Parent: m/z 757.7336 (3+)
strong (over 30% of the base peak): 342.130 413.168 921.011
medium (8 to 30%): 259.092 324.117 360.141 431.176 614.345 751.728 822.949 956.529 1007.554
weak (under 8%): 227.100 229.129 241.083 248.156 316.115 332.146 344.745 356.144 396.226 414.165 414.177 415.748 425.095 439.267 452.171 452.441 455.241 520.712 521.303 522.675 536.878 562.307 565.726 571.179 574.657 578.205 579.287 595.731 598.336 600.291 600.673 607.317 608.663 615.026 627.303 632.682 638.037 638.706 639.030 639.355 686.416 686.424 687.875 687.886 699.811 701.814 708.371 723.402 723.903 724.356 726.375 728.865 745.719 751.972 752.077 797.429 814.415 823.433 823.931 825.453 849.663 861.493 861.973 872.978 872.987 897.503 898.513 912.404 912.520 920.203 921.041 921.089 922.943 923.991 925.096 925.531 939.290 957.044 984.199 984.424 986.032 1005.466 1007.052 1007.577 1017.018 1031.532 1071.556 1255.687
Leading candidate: [Acetyl]-SETAPVAQAASTATEKPAAAKKT (confidence 90%)
Modifications: acetylation on the N-terminus; Formula: C96H163N27O36; Cleavages seen: 7 of 22; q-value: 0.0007; Source protein: Histone H1.1 (H1-1, P43275); Protein positions: 2-24; Neutral mass: 2270.179 Da; Order not shown by the fragments: S1-E2, P5-V6, A7-Q8, A10-K16, P17-T23
Peak labels: y7 (686.416), y14 2+ (687.886), y15 2+ +A (723.402), y17 2+ +AQ (822.949), y19 2+ +PV (921.011), y20 2+ +A (956.529), y21 2+ +T (1007.052), b2 +[Acetyl]-SE (259.092), b3 +T (360.141), b4 +A (431.176), b6 +PV (627.303), b2-H2O (241.083), b3-H2O (342.130), b4-H2O (413.168), a3 (332.146), p-H2O 3+ (751.728), int PVAQ (396.226), int PAAAK (439.267), y21 2+ isotope (1007.554)

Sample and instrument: Organism(s): Mus musculus. Conditions of this sample: material: plasma; extract: endogenous peptide extract. The peptides were measured without protease digestion. Acquired on timsTOF HT.